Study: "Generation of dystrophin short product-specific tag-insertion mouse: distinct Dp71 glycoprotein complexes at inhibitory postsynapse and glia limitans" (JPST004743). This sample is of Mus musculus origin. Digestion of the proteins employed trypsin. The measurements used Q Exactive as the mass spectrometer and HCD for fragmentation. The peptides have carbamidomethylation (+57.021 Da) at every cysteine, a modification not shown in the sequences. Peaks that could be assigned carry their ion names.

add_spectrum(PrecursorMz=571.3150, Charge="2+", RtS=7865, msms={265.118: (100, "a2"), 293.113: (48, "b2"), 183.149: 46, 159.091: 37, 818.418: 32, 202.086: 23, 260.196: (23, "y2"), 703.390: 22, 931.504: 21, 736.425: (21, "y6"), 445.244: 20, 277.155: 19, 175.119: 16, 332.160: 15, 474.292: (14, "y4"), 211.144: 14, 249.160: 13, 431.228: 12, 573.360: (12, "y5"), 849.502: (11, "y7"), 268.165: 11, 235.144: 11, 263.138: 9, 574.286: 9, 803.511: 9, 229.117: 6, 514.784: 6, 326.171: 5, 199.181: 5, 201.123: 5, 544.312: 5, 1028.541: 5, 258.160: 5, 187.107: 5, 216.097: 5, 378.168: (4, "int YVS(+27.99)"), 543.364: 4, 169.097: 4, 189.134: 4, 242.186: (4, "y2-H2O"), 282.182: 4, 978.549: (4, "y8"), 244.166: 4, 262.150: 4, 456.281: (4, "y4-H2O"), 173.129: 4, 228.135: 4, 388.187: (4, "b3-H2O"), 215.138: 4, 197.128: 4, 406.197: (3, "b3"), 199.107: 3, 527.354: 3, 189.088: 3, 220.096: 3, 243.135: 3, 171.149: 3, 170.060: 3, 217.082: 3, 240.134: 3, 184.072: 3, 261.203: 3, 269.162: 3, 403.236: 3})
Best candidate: YEIYVS(+27.99)VLK, 90%
Modifications: formylation on S6
Formula: C55H84N10O16
Precursor mass error: +7.7 ppm
Bond coverage: 6 of 8
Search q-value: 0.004
From protein: PH and SEC7 domain-containing protein 3 (Psd3, Q2PFD7)
Order not shown by the fragments: S6-V7, L8-K9